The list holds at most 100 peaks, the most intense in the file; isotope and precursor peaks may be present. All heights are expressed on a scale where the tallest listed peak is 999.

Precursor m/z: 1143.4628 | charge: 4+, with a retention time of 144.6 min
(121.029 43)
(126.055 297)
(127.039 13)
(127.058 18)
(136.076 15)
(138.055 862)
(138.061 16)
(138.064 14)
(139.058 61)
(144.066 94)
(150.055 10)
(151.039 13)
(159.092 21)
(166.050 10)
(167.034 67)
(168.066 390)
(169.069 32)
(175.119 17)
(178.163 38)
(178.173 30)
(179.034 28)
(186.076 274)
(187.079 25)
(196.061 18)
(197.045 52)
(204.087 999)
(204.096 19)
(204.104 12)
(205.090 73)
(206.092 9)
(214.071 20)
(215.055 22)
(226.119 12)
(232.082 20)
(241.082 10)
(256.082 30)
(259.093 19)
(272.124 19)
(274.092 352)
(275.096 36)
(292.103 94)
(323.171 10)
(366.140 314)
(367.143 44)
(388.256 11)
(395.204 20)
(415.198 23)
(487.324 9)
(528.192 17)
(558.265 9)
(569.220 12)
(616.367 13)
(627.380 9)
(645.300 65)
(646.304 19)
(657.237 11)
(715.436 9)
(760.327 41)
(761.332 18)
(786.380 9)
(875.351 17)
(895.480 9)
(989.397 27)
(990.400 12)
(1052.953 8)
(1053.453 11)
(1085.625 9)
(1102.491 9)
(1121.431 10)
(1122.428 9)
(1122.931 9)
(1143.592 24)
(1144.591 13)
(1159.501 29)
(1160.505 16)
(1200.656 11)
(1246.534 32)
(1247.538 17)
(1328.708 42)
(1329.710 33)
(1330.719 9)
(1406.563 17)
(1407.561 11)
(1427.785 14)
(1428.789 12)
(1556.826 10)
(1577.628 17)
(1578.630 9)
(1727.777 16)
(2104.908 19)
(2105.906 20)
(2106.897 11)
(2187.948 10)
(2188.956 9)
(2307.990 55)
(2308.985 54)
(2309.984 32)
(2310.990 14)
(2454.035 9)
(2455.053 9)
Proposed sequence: LDWLGNC(+57.02)SGLNDDSYGYR, glycosylated (about 2466 Da of glycan, composition uncertain)
Match probability: 0.90
Measured neutral mass: 4569.822 Da
Fragment annotation: [(136.08, "immonium Y"), (138.06, "HexNAc fragment"), (139.06, "HexNAc fragment+i"), (144.07, "HexNAc fragment"), (159.09, "immonium W"), (168.07, "HexNAc-2H2O"), (169.07, "HexNAc-2H2O+i"), (175.12, "y1"), (186.08, "HexNAc-H2O"), (187.08, "HexNAc-H2O+i"), (204.09, "HexNAc"), (205.09, "HexNAc+i"), (206.09, "HexNAc+2i"), (274.09, "NeuAc-H2O"), (275.10, "NeuAc-H2O+i"), (292.10, "NeuAc"), (366.14, "HexHexNAc"), (367.14, "HexHexNAc+i"), (395.20, "y3"), (415.20, "b3"), (528.19, "Hex2HexNAc"), (645.30, "y5"), (646.30, "y5+i"), (657.24, "HexHexNAcNeuAc"), (760.33, "y6"), (761.33, "y6+i"), (875.35, "y7"), (989.40, "y8"), (990.40, "y8+i"), (1159.50, "y10"), (1160.51, "y10+i"), (1246.53, "y11"), (1247.54, "y11+i"), (1406.56, "y12"), (1407.56, "y12+i"), (1577.63, "y14"), (1578.63, "y14+i"), (2104.91, "Y0"), (2105.91, "Y0+i"), (2106.90, "Y0+2i"), (2307.99, "Y1"), (2308.99, "Y1+i"), (2309.98, "Y1+2i"), (2310.99, "Y1+3i")]

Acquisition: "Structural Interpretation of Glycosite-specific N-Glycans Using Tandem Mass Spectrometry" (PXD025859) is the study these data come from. The digestion used trypsin. Setup: Orbitrap Fusion Lumos, HCD.